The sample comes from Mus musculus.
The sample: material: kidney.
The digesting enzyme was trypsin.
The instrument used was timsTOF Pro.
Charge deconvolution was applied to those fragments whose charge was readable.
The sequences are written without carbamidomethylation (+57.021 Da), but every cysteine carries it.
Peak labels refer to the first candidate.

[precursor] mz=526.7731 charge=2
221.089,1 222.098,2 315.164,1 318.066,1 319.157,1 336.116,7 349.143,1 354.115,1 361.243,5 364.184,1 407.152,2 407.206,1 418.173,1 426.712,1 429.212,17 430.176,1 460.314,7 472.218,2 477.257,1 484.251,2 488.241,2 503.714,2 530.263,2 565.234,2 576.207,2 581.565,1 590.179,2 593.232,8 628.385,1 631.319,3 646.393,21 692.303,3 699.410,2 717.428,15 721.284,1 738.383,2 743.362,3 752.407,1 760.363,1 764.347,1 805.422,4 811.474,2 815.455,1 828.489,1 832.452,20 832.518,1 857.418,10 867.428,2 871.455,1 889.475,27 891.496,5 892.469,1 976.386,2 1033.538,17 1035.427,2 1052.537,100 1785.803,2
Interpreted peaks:
prec 1052.537
y7 889.475
y4 646.393
y6 832.452
y5 717.428
b5 593.232
b3 336.116
y3 460.314
y2 361.243
b6 692.303
b4 407.152
internal-DAWV 472.218
a5 565.234
y7-H2O 871.455
b2 221.089
Best hit: YGDAWVK[hydroxyisobutyryl]K
ID confidence: fairly high, 85%
Next best: YGDAWVKK[hydroxyisobutyryl] (very low, 5%)
PTMs: hydroxyisobutyrylation on K7; Chemical formula: C50H73N11O14; Calculated mass: 1051.5338 Da; Bond coverage: 6 of 7; Protein match: Acetyl-coenzyme A synthetase 2-like, mitochondrial (Acss1, Q99NB1); Protein's organism: Mus musculus; Order not shown by the fragments: K7-K8